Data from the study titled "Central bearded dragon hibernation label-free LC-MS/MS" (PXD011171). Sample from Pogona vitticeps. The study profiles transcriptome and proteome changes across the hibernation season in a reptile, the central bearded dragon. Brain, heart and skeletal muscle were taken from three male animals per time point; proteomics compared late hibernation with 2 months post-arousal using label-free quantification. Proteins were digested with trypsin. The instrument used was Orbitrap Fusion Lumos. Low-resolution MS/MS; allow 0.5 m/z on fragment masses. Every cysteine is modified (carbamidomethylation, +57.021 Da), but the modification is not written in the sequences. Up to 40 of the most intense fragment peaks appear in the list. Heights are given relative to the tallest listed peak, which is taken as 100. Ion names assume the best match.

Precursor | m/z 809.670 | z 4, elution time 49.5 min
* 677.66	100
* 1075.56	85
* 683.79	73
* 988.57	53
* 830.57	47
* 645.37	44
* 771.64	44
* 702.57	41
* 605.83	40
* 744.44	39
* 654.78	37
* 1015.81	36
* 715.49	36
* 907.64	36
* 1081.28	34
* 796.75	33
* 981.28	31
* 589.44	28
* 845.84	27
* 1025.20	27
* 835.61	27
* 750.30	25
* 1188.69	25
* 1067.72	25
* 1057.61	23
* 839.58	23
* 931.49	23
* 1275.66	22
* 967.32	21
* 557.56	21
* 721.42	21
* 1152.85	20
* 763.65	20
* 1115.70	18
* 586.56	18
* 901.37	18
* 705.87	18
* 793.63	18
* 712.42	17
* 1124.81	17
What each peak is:
| m/z | ion |
|---|---|
| 557.56 | b15^3+ |
| 586.56 | b16^3+ |
| 589.44 | y5 |
| 654.78 | b18^3+ |
| 683.79 | b19^3+ |
| 702.57 | y6 |
| 721.42 | b20^3+ |
| 750.30 | b21^3+ |
| 771.64 | b14^2+ |
| 830.57 | y7 |
| 835.61 | b15^2+ |
| 845.84 | b24^3+ |
| 907.64 | b17^2+ |
| 931.49 | y8 |
| 981.28 | b18^2+ |
| 988.57 | y9 |
| 1057.61 | y10-18 |
| 1075.56 | y10 |
| 1081.28 | b20^2+ |
| 1115.70 | b21-18^2+ |
| 1124.81 | b21^2+ |
| 1188.69 | y11 |
| 1275.66 | y12 |
Shortlist:
* GSPTRQTPPVRNLHQSGFSLSGTQIDEGIR | 90%
Mods: none; Monoisotopic mass: 3234.6494 Da; Matched intensity: 59%; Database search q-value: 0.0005; Observed mass: 3234.651 Da